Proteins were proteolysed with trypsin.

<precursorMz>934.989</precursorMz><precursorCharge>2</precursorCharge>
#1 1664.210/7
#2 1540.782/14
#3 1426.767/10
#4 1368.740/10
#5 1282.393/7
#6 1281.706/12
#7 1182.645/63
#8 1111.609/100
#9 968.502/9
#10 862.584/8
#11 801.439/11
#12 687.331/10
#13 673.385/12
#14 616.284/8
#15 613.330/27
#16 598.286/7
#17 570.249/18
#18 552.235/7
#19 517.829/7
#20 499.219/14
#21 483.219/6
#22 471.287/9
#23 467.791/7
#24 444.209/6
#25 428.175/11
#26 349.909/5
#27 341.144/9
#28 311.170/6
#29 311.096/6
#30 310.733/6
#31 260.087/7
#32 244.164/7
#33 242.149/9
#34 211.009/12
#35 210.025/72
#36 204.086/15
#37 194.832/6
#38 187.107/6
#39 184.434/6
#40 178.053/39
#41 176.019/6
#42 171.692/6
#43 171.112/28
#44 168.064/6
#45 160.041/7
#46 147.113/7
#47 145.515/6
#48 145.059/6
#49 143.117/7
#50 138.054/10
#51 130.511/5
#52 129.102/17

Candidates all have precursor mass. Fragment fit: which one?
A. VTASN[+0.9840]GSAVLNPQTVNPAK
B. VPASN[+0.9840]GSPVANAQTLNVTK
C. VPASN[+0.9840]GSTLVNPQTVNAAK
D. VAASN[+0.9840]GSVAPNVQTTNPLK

Best fit: D
Matched fragment ions of the b and y series: 2 for A, 1 for B, 1 for C and 13 for D.

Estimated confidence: 98%
Identified fragments:
  147.11 y1+
  471.29 y4+
  673.39 y6+
  801.44 y7+
  1111.61 y10+
  1182.65 y11+
  1281.71 y12+
  1368.74 y13+
  1540.78 y15+
  171.11 b2+
  242.15 b3+
  444.21 b5+
  687.33 b8+
  129.10 y1-H2O+
  311.17 b4-H2O+
  483.22 b6-H2O+
  570.25 b7-H2O+
  143.12 a2+
  145.06 internal-GS
  187.11 internal-SV
  260.09 internal-SN[+0.9840]G